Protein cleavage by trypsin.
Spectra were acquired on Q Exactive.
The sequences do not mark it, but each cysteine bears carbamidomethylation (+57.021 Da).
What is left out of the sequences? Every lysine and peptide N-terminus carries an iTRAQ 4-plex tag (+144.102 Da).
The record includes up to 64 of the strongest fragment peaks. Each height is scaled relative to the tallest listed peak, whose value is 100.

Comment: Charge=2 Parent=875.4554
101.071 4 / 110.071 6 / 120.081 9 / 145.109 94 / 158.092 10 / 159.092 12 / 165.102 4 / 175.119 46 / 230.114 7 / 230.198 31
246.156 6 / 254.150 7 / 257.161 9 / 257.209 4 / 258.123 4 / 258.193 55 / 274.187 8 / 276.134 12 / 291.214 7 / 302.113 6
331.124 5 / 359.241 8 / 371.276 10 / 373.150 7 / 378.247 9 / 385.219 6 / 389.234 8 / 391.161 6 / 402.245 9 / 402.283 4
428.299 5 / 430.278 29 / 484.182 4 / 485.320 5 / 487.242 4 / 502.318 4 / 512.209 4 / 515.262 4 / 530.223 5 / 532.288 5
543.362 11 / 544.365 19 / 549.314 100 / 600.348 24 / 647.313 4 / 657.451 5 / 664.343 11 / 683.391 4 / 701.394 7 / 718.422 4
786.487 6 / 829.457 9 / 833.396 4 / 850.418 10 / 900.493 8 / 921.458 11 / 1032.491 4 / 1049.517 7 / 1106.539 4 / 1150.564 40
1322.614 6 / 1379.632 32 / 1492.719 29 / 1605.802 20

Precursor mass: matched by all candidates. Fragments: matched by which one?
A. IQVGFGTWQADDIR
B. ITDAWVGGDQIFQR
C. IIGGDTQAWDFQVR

Option C. Series b and y, matched ions: 4 for A, 4 for B and 20 for C.

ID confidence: 0.99
Fragment matches: 101.071: imm Q, 120.081: imm F, 145.109: whole tag, 158.092: y1-NH3, 159.092: imm W, 175.119: y1, 230.114: int TQ, 230.198: a1, 257.161: y2-NH3, 258.123: int AW, 258.193: b1, 274.187: y2, 276.134: int FQ, 302.113: int WD, 331.124: int GGDT, 371.276: b2, 373.150: int AWD, 385.219: y3-NH3, 391.161: int DFQ, 402.245: y3, 428.299: b3, 485.320: b4, 532.288: y4-NH3, 549.314: y4, 600.348: b5, 647.313: y5-NH3, 664.343: y5, 683.391: b6-H2O, 701.394: b6, 829.457: b7, 833.396: y6-NH3, 850.418: y6, 900.493: b8, 921.458: y7, 1032.491: y8-NH3, 1049.517: y8, 1150.564: y9, 1322.614: y11, 1379.632: y12, 1492.719: y13